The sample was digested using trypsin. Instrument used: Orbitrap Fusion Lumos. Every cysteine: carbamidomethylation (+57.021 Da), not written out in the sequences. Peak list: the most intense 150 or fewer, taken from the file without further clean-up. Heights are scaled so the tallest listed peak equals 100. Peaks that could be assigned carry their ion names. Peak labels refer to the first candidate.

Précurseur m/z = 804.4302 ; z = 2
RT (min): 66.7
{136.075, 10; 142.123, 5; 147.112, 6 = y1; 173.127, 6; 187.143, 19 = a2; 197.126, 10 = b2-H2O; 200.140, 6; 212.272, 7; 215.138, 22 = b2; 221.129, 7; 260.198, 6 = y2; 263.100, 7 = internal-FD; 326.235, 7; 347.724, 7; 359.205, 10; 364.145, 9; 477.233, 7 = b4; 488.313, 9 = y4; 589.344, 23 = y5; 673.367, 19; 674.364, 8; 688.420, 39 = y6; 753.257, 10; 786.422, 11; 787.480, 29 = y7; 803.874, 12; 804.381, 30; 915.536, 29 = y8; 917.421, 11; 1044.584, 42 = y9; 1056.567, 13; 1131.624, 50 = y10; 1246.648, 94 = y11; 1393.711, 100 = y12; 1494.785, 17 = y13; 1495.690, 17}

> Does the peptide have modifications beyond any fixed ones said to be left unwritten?
None.

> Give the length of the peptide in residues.
Peptide length = 14 residues.

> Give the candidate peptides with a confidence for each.
  ITFDSEQVVTDLLK - 0.99

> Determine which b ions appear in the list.
b2 and b4.

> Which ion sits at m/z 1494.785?
It is y13 at m/z 1494.785: the last 13 residues (TFDSEQVVTDLLK), charge 1+.

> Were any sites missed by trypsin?
None were missed.

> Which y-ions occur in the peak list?
y1, y2, y4, y5, y6, y7, y8, y9, y10, y11, y12 and y13.